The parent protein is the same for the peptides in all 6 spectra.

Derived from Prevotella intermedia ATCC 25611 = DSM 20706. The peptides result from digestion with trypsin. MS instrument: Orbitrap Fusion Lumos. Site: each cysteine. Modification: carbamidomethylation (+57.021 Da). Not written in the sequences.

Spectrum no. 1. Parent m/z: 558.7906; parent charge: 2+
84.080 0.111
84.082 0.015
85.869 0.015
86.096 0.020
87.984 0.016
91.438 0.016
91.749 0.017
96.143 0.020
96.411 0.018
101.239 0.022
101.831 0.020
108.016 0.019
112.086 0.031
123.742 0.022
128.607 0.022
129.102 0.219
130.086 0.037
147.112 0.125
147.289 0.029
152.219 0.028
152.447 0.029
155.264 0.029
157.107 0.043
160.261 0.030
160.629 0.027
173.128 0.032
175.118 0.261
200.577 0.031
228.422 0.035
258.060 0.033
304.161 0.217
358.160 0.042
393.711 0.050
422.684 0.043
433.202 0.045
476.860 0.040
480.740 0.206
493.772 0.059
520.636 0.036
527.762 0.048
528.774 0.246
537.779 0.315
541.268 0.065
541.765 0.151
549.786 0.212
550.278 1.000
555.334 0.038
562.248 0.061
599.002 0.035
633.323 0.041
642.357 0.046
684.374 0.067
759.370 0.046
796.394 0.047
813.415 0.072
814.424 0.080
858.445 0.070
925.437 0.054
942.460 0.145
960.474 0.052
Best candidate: RRIEEEER [very strong, 99%]
Interpreted peaks: {"immonium L/I": 86.096, "immonium R-17": 112.086, "y1-18": 157.107, "y1": 175.118, "y2": 304.161, "y3": 433.202, "y7^2+": 480.740, "p-18^2+": 549.786, "p-17^2+": 550.278, "b4": 555.334, "y4": 562.248, "b5": 684.374, "b6-17": 796.394, "b6": 813.415, "b7-17": 925.437, "b7": 942.460, "y7": 960.474}

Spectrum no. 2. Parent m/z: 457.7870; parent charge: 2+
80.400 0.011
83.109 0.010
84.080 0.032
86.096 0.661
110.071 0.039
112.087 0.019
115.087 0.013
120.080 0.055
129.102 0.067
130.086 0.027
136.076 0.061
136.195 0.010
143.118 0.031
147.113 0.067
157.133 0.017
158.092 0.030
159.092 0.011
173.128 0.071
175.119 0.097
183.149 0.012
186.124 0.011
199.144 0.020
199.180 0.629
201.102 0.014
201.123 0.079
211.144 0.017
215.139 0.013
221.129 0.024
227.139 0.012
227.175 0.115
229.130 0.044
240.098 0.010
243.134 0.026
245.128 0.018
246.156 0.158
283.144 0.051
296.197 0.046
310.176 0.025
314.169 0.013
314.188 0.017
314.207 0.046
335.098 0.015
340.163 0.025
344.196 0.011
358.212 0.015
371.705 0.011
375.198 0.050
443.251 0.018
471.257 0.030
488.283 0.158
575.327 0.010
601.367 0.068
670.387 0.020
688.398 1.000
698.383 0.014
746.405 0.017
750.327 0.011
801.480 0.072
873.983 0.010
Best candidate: LISIIEAR [very strong, 99%]
Interpreted peaks: {"immonium L/I": 86.096, "immonium R-17": 112.087, "y1-17": 158.092, "int. IS-28": 173.128, "y1": 175.119, "a2": 199.180, "int. IS": 201.123, "int. IE-28": 215.139, "b2": 227.175, "y2-17": 229.130, "int. IE": 243.134, "y2": 246.156, "b3-18": 296.197, "int. IEA": 314.169, "b3": 314.207, "y3": 375.198, "int. SIIE": 443.251, "y4-17": 471.257, "y4": 488.283, "y5": 601.367, "y6-18": 670.387, "y6": 688.398, "y7": 801.480}

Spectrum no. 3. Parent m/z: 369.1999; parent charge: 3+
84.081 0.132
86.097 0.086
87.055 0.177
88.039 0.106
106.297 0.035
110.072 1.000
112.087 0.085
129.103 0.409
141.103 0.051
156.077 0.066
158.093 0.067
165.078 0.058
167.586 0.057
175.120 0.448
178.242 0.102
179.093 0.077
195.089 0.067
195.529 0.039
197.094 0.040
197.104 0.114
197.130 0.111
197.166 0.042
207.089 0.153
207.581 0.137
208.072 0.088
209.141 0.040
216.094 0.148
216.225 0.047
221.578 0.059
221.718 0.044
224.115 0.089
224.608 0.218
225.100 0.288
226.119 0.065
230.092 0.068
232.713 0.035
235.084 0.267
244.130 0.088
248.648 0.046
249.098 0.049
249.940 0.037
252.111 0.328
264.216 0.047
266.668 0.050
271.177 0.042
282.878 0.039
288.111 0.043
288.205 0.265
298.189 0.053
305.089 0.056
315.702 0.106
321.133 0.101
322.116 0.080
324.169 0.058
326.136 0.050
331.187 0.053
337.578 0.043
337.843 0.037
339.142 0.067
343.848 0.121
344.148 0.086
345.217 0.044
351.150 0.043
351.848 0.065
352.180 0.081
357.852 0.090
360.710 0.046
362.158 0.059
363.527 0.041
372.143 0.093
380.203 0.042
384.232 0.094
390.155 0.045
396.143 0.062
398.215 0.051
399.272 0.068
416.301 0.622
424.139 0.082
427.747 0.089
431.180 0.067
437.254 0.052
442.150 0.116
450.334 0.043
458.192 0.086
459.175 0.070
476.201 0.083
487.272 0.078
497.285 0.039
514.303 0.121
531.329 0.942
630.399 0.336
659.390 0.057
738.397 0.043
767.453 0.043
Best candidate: NHSHVDKIR [very strong, 99%]
Interpreted peaks: {"immonium K-17": 84.081, "immonium L/I": 86.097, "a1": 87.055, "immonium D": 88.039, "immonium H": 110.072, "immonium R-17": 112.087, "y1-17": 158.093, "y1": 175.120, "int. HS-28": 197.104, "int. HS-18": 207.089, "a2": 224.115, "int. HS": 225.100, "b4-17^2+": 230.092, "b2-17": 235.084, "int. DK": 244.130, "b2": 252.111, "y2-17": 271.177, "y2": 288.205, "y5^2+": 315.702, "b3-18": 321.133, "b3-17": 322.116, "int. SHV": 324.169, "y8^3+": 331.187, "b3": 339.142, "int. HSH-18": 344.148, "int. HSH": 362.158, "p-17^3+": 363.527, "y6^2+": 384.232, "y3-17": 399.272, "y3": 416.301, "y7^2+": 427.747, "b4-18": 458.192, "b4-17": 459.175, "b4": 476.201, "y8-18^2+": 487.272, "y4-17": 514.303, "y4": 531.329, "y5": 630.399, "y6": 767.453}

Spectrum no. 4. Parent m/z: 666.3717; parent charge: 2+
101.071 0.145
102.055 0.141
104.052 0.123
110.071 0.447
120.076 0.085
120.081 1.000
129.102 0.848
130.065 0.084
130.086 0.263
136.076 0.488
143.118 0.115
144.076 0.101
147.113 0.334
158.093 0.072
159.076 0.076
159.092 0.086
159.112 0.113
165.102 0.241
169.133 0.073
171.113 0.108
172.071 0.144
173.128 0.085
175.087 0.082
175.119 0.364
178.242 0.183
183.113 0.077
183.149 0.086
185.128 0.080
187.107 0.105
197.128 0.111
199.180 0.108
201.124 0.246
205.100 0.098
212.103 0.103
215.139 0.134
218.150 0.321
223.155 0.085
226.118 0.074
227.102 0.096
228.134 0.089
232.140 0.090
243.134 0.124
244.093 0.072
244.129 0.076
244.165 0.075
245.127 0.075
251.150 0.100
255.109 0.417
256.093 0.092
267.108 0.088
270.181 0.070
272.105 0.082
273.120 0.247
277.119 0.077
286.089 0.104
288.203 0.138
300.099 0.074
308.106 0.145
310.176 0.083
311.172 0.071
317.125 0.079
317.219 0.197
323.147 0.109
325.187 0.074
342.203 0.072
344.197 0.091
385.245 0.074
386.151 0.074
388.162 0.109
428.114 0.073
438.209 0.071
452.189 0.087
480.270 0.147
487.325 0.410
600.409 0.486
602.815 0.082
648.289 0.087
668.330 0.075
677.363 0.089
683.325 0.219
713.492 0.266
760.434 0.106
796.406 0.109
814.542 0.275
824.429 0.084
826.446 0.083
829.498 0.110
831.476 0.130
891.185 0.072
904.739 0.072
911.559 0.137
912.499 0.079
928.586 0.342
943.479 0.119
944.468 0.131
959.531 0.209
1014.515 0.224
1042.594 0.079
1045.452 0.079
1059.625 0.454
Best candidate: NGTMNTILGLVAK [very strong, 99%]
Interpreted peaks: {"immonium M": 104.052, "y1-18": 129.102, "y1-17": 130.086, "a2": 144.076, "y1": 147.113, "b2": 172.071, "y2-17": 201.124, "y2": 218.150, "a3": 245.127, "b3-18": 255.109, "b3-17": 256.093, "int. GLV": 270.181, "b3": 273.120, "y3": 317.219, "int. TILG": 385.245, "b4-18": 386.151, "y5": 487.325, "y6": 600.409, "y7": 713.492, "y8": 814.542, "y9-17": 911.559, "y9": 928.586, "y10-17": 1042.594, "y10": 1059.625}

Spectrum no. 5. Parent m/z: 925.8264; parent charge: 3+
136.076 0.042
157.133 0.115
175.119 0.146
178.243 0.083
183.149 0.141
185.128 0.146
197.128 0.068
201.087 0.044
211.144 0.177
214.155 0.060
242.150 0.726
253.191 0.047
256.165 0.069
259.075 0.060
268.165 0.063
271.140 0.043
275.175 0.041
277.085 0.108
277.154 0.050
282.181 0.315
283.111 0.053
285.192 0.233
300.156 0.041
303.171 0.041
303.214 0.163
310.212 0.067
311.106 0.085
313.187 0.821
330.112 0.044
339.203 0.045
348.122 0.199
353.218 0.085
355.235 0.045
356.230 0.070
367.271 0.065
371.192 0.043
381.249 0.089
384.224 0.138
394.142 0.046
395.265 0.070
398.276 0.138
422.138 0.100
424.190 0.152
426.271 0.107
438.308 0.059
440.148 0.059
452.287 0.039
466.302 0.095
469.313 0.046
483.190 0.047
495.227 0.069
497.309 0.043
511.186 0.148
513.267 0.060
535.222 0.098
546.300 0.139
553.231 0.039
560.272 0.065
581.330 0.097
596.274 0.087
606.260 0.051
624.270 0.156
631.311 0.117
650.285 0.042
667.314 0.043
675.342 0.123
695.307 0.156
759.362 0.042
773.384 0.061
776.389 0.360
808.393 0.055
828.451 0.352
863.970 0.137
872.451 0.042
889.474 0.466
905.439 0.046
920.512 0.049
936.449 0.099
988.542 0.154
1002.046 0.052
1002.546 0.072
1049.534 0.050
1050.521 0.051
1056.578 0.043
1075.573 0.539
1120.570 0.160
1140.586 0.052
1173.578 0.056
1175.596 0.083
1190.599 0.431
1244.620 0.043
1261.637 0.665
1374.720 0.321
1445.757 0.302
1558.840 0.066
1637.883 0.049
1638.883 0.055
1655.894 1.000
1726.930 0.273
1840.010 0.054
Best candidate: AGIAIAEM[+15.9949]YLAPLALADSVLTENEKR [very strong, 99%]
Interpreted peaks: {"immonium Y": 136.076, "int. IA-28": 157.133, "y1": 175.119, "int. PL-28": 183.149, "int. IA": 185.128, "int. AE": 201.087, "int. PL": 211.144, "a3": 214.155, "b3": 242.150, "int. AIA": 256.165, "int. EM[+15.9949]-18": 259.075, "int. EM[+15.9949]": 277.085, "int. YL": 277.154, "int. LAP": 282.181, "int. M[+15.9949]Y-28": 283.111, "a4": 285.192, "int. LAD": 300.156, "y2": 303.214, "int. M[+15.9949]Y": 311.106, "b4": 313.187, "int. AEM[+15.9949]-18": 330.112, "int. AEM[+15.9949]": 348.122, "int. APLA": 353.218, "int. GIAI": 355.235, "int. ALAD": 371.192, "int. LAPL": 395.265, "a5": 398.276, "int. EM[+15.9949]Y-18": 422.138, "int. M[+15.9949]YL": 424.190, "b5": 426.271, "int. EM[+15.9949]Y": 440.148, "int. PLALA": 466.302, "a6": 469.313, "int. M[+15.9949]YLA": 495.227, "b6": 497.309, "int. AEM[+15.9949]Y": 511.186, "y4": 546.300, "int. EM[+15.9949]YL": 553.231, "int. PLALAD": 581.330, "y5": 675.342, "y6-17": 759.362, "b8": 773.384, "y6": 776.389, "y15^2+": 828.451, "y16^2+": 863.970, "y7-17": 872.451, "y7": 889.474, "y17^2+": 920.512, "b9": 936.449, "y8": 988.542, "y18^2+": 1002.046, "y18^2+ isotope": 1002.546, "b10": 1049.534, "b11-64": 1056.578, "y9": 1075.573, "b11": 1120.570, "y10-17": 1173.578, "y21^2+": 1175.596, "y10": 1190.599, "y11-17": 1244.620, "y11": 1261.637, "y12": 1374.720, "y13": 1445.757, "y14": 1558.840, "y15-18": 1637.883, "y15-17": 1638.883, "y15": 1655.894, "y16": 1726.930, "y17": 1840.010}

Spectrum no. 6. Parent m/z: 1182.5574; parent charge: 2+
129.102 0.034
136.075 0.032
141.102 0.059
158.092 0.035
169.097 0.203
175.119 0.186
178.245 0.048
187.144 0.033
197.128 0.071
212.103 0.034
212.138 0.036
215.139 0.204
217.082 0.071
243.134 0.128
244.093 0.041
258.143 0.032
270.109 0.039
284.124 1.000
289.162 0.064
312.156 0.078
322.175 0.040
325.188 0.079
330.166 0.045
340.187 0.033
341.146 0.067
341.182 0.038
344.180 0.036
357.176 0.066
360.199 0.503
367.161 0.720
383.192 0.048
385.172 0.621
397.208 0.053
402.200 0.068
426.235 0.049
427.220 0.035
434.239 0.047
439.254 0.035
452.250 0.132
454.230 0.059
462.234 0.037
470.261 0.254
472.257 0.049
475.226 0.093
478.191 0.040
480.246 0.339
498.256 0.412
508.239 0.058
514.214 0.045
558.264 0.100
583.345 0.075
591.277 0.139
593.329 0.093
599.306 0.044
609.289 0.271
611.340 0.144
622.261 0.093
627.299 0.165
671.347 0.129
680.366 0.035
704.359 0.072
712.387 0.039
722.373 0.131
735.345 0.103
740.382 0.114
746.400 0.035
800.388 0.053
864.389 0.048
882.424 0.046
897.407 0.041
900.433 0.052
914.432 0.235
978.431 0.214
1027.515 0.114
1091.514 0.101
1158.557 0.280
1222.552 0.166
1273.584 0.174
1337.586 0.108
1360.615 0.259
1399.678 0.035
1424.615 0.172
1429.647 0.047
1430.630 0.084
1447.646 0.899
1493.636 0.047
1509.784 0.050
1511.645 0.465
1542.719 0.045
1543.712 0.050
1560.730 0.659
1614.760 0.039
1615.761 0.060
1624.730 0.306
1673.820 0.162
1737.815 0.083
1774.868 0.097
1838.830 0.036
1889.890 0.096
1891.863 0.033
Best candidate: ELPADTIISSDMINELM[+15.9949]DANR [very strong, 99%]
Interpreted peaks: {"y1-17": 158.092, "y1": 175.119, "a2": 215.139, "b2": 243.134, "int. PAD": 284.124, "y2": 289.162, "int. DTI-18": 312.156, "b3-18": 322.175, "int. DTI": 330.166, "b3": 340.187, "int. INE": 357.176, "y3": 360.199, "int. PADT": 385.172, "int. LPAD": 397.208, "int. INEL": 470.261, "y4": 475.226, "int. PADTI": 498.256, "b5-18": 508.239, "y5-64": 558.264, "a6": 599.306, "b6-18": 609.289, "int. PADTII": 611.340, "y5": 622.261, "b6": 627.299, "y6-64": 671.347, "a7": 712.387, "b7-18": 722.373, "y6": 735.345, "b7": 740.382, "y7-64": 800.388, "y7": 864.389, "y8-64": 914.432, "y8": 978.431, "y9-64": 1027.515, "y9": 1091.514, "y10-64": 1158.557, "y10": 1222.552, "y11-64": 1273.584, "y11": 1337.586, "y12-64": 1360.615, "y12": 1424.615, "y13-64": 1447.646, "y13-18": 1493.636, "y13": 1511.645, "y14-64": 1560.730, "y14": 1624.730, "y15-64": 1673.820, "y15": 1737.815, "y16-64": 1774.868, "b17": 1889.890}

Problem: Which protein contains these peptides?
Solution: Cell division protein FtsA (ftsA, A0A2M8TW97).

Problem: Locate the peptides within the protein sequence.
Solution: ELPADTIISSDMINELMDANR (94-114), AGIAIAEMYLAPLALADSVLTENEKR (173-198), LISIIEAR (284-291), NHSHVDKIR (333-341), NGTMNTILGLVAK (361-373), RRIEEEER (433-440).

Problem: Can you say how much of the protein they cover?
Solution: That is 85 of 482 residues, so 18%.